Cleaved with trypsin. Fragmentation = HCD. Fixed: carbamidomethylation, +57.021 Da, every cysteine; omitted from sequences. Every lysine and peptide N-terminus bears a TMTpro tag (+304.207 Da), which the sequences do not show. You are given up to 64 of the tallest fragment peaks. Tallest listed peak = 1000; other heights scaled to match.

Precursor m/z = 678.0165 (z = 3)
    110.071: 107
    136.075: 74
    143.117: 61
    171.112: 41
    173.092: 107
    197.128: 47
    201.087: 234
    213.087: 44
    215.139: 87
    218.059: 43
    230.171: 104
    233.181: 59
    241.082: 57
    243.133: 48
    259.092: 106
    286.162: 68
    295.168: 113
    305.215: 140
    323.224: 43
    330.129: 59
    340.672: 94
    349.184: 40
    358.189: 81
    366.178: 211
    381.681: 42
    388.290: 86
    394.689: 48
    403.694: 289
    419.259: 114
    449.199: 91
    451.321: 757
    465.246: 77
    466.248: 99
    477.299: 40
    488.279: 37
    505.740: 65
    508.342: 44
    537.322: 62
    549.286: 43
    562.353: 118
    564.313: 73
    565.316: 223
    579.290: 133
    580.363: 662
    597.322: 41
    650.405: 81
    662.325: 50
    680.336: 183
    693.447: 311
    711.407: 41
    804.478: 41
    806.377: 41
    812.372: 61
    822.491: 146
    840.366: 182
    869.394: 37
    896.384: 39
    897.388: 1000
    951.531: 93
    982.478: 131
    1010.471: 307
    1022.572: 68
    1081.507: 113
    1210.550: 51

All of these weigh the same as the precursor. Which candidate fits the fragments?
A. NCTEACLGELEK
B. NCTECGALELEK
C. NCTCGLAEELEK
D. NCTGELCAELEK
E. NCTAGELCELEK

Which one? C, NCTCGLAEELEK. Matched b and y ions: 8 for A, 8 for B, 14 for C, 8 for D and 8 for E.

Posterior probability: 99%
Marked peaks: 143.117 (int(GL-28)), 171.112 (int(GL)), 173.092 (int(AE-28)), 201.087 (int(AE)), 215.139 (int(EL-28)), 218.059 (int(CG)), 241.082 (int(EE-18)), 243.133 (int(EL)), 259.092 (int(EE)), 305.215 (intact tag), 330.129 (int(AEE)), 419.259 (b1), 451.321 (y1), 562.353 (y2-18), 579.290 (b2), 580.363 (y2), 662.325 (b3-18), 680.336 (b3), 693.447 (y3), 804.478 (y4-18), 812.372 (a4), 822.491 (y4), 840.366 (b4), 869.394 (a5), 897.388 (b5), 951.531 (y5), 982.478 (a6), 1010.471 (b6), 1022.572 (y6), 1081.507 (b7), 1210.550 (b8)